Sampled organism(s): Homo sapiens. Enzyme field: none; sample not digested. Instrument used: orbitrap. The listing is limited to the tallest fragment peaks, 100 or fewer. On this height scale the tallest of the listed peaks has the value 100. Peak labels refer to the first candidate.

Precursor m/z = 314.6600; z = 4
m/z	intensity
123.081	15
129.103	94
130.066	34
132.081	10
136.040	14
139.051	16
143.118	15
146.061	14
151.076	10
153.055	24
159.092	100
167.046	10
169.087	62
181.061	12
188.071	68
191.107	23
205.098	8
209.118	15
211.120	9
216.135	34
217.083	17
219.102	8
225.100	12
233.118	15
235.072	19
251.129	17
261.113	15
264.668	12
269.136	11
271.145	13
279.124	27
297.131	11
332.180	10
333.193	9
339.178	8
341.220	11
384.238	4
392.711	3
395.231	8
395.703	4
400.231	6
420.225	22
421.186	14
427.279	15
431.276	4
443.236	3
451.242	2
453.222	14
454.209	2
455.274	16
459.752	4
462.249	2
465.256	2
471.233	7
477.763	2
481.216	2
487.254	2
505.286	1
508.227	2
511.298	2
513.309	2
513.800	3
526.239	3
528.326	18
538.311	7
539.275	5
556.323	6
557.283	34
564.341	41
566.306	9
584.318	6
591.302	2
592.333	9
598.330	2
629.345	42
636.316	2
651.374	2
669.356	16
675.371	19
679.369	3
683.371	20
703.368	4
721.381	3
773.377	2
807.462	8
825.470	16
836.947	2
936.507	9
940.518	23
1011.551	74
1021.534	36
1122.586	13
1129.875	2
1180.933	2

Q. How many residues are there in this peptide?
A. 10 residues long.

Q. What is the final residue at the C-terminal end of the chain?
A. Tryptophan [W].

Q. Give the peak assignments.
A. Imm-W = 159.092, y_1+ = 205.098, a_2+ = 217.083, y_2+ = 333.193, internal-RNL = 384.238, y_6++ = 392.711, y_3+ = 420.225, b_8-H2O++ = 453.222, b_4-H2O+ = 454.209, internal-ARNL = 455.274, y_7-NH3++ = 462.249, internal-EARN = 471.233, y_4-H2O+ = 539.275, y_4+ = 557.283, y_7+ = 940.518, y_8+ = 1011.551, y_9-H2O+ = 1122.586

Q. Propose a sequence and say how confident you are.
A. DEARNLHSKW
Confidence: 99%
Competing matches: none

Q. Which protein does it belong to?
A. Spectrin beta chain, non-erythrocytic 1 (SPTBN1, Q01082), residues 1304 to 1313.

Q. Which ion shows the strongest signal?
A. The peak at m/z 159.092 is the ion Imm-W, which here means the immonium ion of tryptophan.